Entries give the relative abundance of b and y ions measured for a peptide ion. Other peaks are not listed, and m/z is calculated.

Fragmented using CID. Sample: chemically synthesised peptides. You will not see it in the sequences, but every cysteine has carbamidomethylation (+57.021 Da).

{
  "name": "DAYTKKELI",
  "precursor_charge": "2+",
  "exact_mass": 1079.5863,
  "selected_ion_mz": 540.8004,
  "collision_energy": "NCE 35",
  "mass_to_charge": [187.071, 245.186, 350.135, 366.237, 374.229, 418.711, 447.768, 451.182, 475.253, 483.287, 502.324, 630.419, 707.372, 731.466, 836.415, 894.529, 949.499],
  "RelativeIntensity": [9, 8, 11, 6, 2, 4, 100, 11, 38, 94, 17, 23, 6, 51, 13, 15, 10],
  "annotation": ["b2", "y2", "b3", "y6^2", "y3", "b7^2", "y7^2", "b4", "b8^2", "y8^2", "y4", "y5", "b6", "y6", "b7", "y7", "b8"]
}

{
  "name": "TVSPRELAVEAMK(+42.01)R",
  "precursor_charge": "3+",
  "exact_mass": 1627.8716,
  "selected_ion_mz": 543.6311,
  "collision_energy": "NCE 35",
  "mass_to_charge": [173.116, 175.119, 201.123, 238.636, 274.155, 288.155, 338.676, 345.224, 385.208, 388.210, 427.740, 476.265, 477.274, 547.302, 577.314, 642.834, 670.352, 671.369, 676.345, 714.885, 727.887, 764.419, 775.413, 783.436, 846.450, 854.473, 953.541, 1082.584],
  "RelativeIntensity": [9, 4, 10, 1, 2, 5, 5, 6, 1, 10, 6, 23, 16, 2, 14, 11, 4, 14, 25, 100, 11, 2, 4, 1, 1, 10, 7, 1],
  "annotation": ["y2^2", "y1", "b2", "y3^2", "y4^2", "b3", "y5^2", "y2", "b4", "y6^2", "b8^2", "y3", "b9^2", "y4", "b11^2", "b12^2", "b6", "y11^2", "y5", "y12^2", "b13^2", "y13^2", "y6", "b7", "y7", "b8", "b9", "b10"]
}

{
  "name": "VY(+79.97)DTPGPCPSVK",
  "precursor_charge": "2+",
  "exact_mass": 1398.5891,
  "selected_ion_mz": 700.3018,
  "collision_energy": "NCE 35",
  "mass_to_charge": [246.181, 343.105, 430.266, 458.132, 559.180, 650.768, 656.233, 687.349, 713.254, 744.371, 841.424, 942.471, 970.338, 1057.498, 1253.491],
  "RelativeIntensity": [1, 12, 9, 16, 46, 2, 7, 7, 2, 8, 100, 12, 5, 12, 4],
  "annotation": ["y2", "b2", "y4", "b3", "b4", "y11^2", "b5", "y6", "b6", "y7", "y8", "y9", "b8", "y10", "b11"]
}

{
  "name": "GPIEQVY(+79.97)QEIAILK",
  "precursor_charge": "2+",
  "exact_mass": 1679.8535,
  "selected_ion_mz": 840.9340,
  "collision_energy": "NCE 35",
  "mass_to_charge": [260.197, 268.166, 373.281, 397.208, 444.318, 525.267, 529.270, 557.402, 578.804, 624.335, 642.834, 686.445, 707.355, 763.897, 812.423, 814.503, 867.365, 995.423, 1057.533, 1124.466, 1156.601, 1237.550, 1284.660, 1308.587, 1413.703, 1421.671, 1526.787, 1534.755],
  "RelativeIntensity": [14, 3, 15, 8, 26, 8, 1, 14, 13, 19, 8, 15, 21, 7, 43, 26, 9, 5, 100, 12, 61, 23, 6, 25, 15, 35, 3, 11],
  "annotation": ["y2", "b3", "y3", "b4", "y4", "b5", "y8^2", "y5", "y9^2", "b6", "y10^2", "y6", "y11^2", "y12^2", "y13^2", "y7", "b7", "b8", "y8", "b9", "y9", "b10", "y10", "b11", "y11", "b12", "y12", "b13"]
}